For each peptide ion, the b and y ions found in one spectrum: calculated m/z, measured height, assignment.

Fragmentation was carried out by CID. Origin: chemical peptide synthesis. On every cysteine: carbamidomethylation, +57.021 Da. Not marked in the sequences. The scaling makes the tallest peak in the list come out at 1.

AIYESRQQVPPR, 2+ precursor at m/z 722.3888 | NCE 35
272.1717 <0.05> "y2" | 348.1918 <0.03> "b3" | 360.6874 <0.01> "b6++" | 369.2245 <0.59> "y3" | 440.7592 <0.04> "y7++" | 468.2929 <0.12> "y4" | 477.2344 <0.04> "b4" | 484.2752 <1.00> "y8++" | 488.7460 <0.06> "b8++" | 538.2802 <0.06> "b9++"
564.2664 <0.05> "b5" | 596.3515 <0.09> "y5" | 630.3282 <0.11> "y10++" | 635.3329 <0.03> "b11++" | 686.8702 <0.11> "y11++" | 724.4100 <0.01> "y6" | 848.4261 <0.07> "b7" | 880.5112 <0.01> "y7" | 967.5432 <0.01> "y8" | 976.4847 <0.11> "b8"
1075.5531 <0.73> "b9" | 1096.5858 <0.01> "y9" | 1172.6058 <0.03> "b10" | 1269.6586 <0.04> "b11"

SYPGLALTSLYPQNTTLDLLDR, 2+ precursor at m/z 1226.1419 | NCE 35
403.2299 <0.01> "y3" | 405.1768 <0.01> "b4" | 516.3140 <0.03> "y4" | 518.2609 <0.01> "b5" | 589.2980 <0.01> "b6" | 631.3409 <0.04> "y5" | 643.3409 <0.01> "y11++" | 702.3821 <0.02> "b7" | 724.8726 <0.01> "y12++" | 744.4250 <0.01> "y6"
803.4298 <0.03> "b8" | 845.4727 <0.03> "y7" | 875.4545 <0.01> "y15++" | 890.4618 <0.02> "b9" | 931.9965 <0.01> "y16++" | 946.5204 <0.03> "y8" | 967.5151 <0.14> "y17++" | 1003.5459 <0.07> "b10" | 1024.0571 <0.01> "y18++" | 1052.5679 <0.01> "y19++"
1060.5634 <0.03> "y9" | 1166.6093 <0.23> "b11" | 1188.6219 <0.01> "y10" | 1263.6620 <0.01> "b12" | 1285.6747 <1.00> "y11" | 1391.7206 <0.01> "b13" | 1448.7380 <0.45> "y12" | 1505.7634 <0.01> "b14" | 1561.8220 <0.07> "y13" | 1606.8112 <0.01> "b15"
1648.8541 <0.11> "y14" | 1707.8589 <0.01> "b16" | 1749.9017 <0.10> "y15" | 1820.9429 <0.01> "b17" | 1862.9858 <0.04> "y16" | 1934.0229 <0.02> "y17" | 1935.9698 <0.02> "b18"

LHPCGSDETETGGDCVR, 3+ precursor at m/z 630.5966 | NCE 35
175.1190 <0.01> "y1" | 251.1503 <0.31> "b2" | 254.6205 <0.01> "b4++" | 274.1874 <0.03> "y2" | 275.1261 <0.01> "y4++" | 283.1312 <0.01> "b5++" | 303.6368 <0.01> "y5++" | 326.6472 <0.01> "b6++" | 332.1476 <0.04> "y6++" | 348.2030 <0.01> "b3"
382.6714 <0.27> "y7++" | 384.1607 <0.01> "b7++" | 434.2180 <0.11> "y3" | 447.1927 <0.06> "y8++" | 448.6820 <0.04> "b8++" | 497.7166 <0.06> "y9++" | 499.2058 <0.23> "b9++" | 508.2337 <0.01> "b4" | 549.2449 <0.19> "y4" | 562.2379 <0.01> "y10++"
563.7271 <0.65> "b10++" | 565.2551 <0.05> "b5" | 606.2664 <0.63> "y5" | 614.2510 <1.00> "b11++" | 619.7513 <0.03> "y11++" | 642.7617 <0.17> "b12++" | 652.2872 <0.01> "b6" | 663.2673 <0.87> "y12++" | 663.2879 <0.87> "y6" | 671.2724 <0.12> "b13++"
728.7859 <0.10> "b14++" | 764.3356 <0.56> "y7" | 767.3141 <0.06> "b7" | 771.7934 <0.01> "y14++" | 808.8012 <0.04> "b15++" | 820.3198 <0.10> "y15++" | 858.3354 <0.27> "b16++" | 893.3782 <0.08> "y8" | 896.3567 <0.12> "b8" | 994.4258 <0.02> "y9"
997.4044 <0.10> "b9" | 1126.4470 <0.14> "b10" | 1227.4946 <0.01> "b11" | 1341.5376 <0.01> "b13"

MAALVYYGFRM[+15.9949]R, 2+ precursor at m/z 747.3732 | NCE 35
274.1220 <1.00> "b3" | 322.1544 <0.29> "y2" | 387.2061 <0.89> "b4" | 478.2555 <0.24> "y3" | 486.2745 <0.85> "b5" | 504.7396 <0.47> "y7++" | 554.2739 <0.29> "y8++" | 586.7997 <0.09> "b10++" | 610.8159 <0.13> "y9++" | 625.3239 <0.22> "y4"
646.3344 <0.34> "y10++" | 649.3378 <0.88> "b6" | 660.3174 <0.29> "b11++" | 682.3453 <0.56> "y5" | 812.4011 <0.41> "b7" | 845.4087 <0.34> "y6" | 869.4226 <0.13> "b8" | 1008.4720 <0.34> "y7" | 1016.4910 <0.15> "b9" | 1107.5404 <0.41> "y8"
1172.5922 <1.00> "b10" | 1220.6245 <0.08> "y9" | 1291.6616 <0.12> "y10" | 1319.6276 <0.97> "b11"

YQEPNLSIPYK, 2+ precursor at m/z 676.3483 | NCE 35
292.1292 <0.35> "b2" | 304.1761 <0.01> "y5++" | 310.1761 <0.02> "y2" | 407.2289 <0.61> "y3" | 417.7396 <0.01> "y7++" | 421.1718 <0.33> "b3" | 466.2660 <0.01> "y8++" | 518.2245 <0.01> "b4" | 520.3130 <0.09> "y4" | 530.7873 <0.02> "y9++"
594.8166 <0.04> "y10++" | 607.3450 <0.13> "y5" | 632.2675 <0.01> "b5" | 720.4291 <0.02> "y6" | 745.3515 <0.07> "b6" | 832.3835 <0.05> "b7" | 834.4720 <0.02> "y7" | 931.5247 <1.00> "y8" | 945.4677 <0.47> "b8" | 1042.5204 <0.04> "b9"
1060.5674 <0.82> "y9" | 1188.6259 <0.01> "y10" | 1205.5837 <0.02> "b10"

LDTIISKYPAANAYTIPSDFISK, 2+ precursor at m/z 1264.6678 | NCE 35
443.2500 <0.04> "b4" | 494.2973 <0.07> "y4" | 556.3341 <0.03> "b5" | 587.3293 <0.01> "b11++" | 609.3243 <0.03> "y5" | 621.3243 <0.01> "y11++" | 643.3661 <0.03> "b6" | 644.3508 <0.01> "b12++" | 679.8694 <0.01> "b13++" | 696.3563 <0.02> "y6"
761.4010 <0.01> "b14++" | 771.4611 <0.08> "b7" | 793.4091 <0.92> "y7" | 797.9092 <0.03> "y15++" | 811.9249 <0.01> "b15++" | 868.4669 <0.02> "b16++" | 879.4409 <0.03> "y16++" | 906.4931 <0.14> "y8" | 934.5244 <0.43> "b8" | 960.5093 <0.02> "b18++"
987.0044 <0.09> "y18++" | 1007.5408 <0.14> "y9" | 1031.5771 <0.06> "b9" | 1043.5464 <0.05> "y19++" | 1091.5570 <0.01> "b20++" | 1100.0884 <0.04> "y20++" | 1102.6143 <0.05> "b10" | 1150.6123 <0.35> "y21++" | 1170.6041 <0.15> "y10" | 1173.6514 <0.09> "b11"
1191.6150 <0.06> "b22++" | 1208.1257 <0.14> "y22++" | 1241.6412 <0.14> "y11" | 1287.6943 <0.03> "b12" | 1355.6842 <0.16> "y12" | 1358.7314 <0.05> "b13" | 1426.7213 <0.06> "y13" | 1497.7584 <0.05> "y14" | 1521.7948 <0.08> "b14" | 1594.8112 <1.00> "y15"
1622.8424 <0.07> "b15" | 1735.9265 <0.51> "b16" | 1757.8745 <0.41> "y16" | 1832.9792 <0.01> "b17" | 1885.9695 <0.03> "y17" | 1920.0114 <0.01> "b18" | 1973.0015 <0.10> "y18"

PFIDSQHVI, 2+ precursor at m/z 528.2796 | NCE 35
231.1703 <0.08> "y2" | 245.1284 <0.36> "b2" | 292.1635 <0.01> "y5++" | 349.6770 <0.01> "y6++" | 358.2125 <0.07> "b3" | 368.2292 <0.07> "y3" | 406.2191 <0.11> "y7++" | 413.1981 <0.28> "b7++" | 462.7323 <1.00> "b8++" | 473.2395 <0.14> "b4"
479.7533 <0.01> "y8++" | 496.2878 <0.20> "y4" | 560.2715 <0.01> "b5" | 583.3198 <0.16> "y5" | 688.3301 <0.03> "b6" | 698.3468 <0.29> "y6" | 811.4308 <0.64> "y7" | 825.3890 <0.18> "b7" | 924.4574 <0.13> "b8" | 958.4993 <0.08> "y8"

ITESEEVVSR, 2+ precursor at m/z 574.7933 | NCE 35
175.1190 <0.03> "y1" | 215.1390 <0.19> "b2" | 262.1510 <0.34> "y2" | 295.1689 <0.01> "y5++" | 344.1816 <0.04> "b3" | 361.2194 <0.31> "y3" | 403.2061 <0.01> "y7++" | 431.2137 <0.06> "b4" | 467.7274 <0.09> "y8++" | 518.2513 <0.20> "y9++"
560.2562 <0.12> "b5" | 589.3304 <0.35> "y5" | 689.2988 <0.07> "b6" | 718.3730 <0.20> "y6" | 788.3672 <0.15> "b7" | 805.4050 <0.57> "y7" | 887.4357 <0.19> "b8" | 934.4476 <1.00> "y8" | 974.4677 <0.03> "b9" | 1035.4952 <0.16> "y9"

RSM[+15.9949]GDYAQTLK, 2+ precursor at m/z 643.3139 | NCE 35
244.1404 <0.02> "b2" | 260.1969 <0.20> "y2" | 282.1158 <0.01> "b5++" | 361.2445 <0.30> "y3" | 362.2054 <0.04> "y6++" | 391.1758 <0.03> "b3" | 399.1660 <0.16> "b7++" | 448.1973 <0.02> "b4" | 448.2296 <0.02> "y8++" | 463.1953 <0.13> "b8++"
489.3031 <0.09> "y4" | 513.7191 <0.50> "b9++" | 521.7473 <0.02> "y9++" | 560.3402 <0.09> "y5" | 563.2242 <0.95> "b5" | 570.2611 <0.04> "b10++" | 723.4036 <1.00> "y6" | 726.2875 <0.30> "b6" | 797.3246 <0.48> "b7" | 838.4305 <0.01> "y7"
895.4520 <0.03> "y8" | 925.3832 <0.49> "b8" | 1026.4309 <0.48> "b9" | 1042.4874 <0.02> "y9" | 1129.5194 <0.05> "y10" | 1139.5150 <0.51> "b10"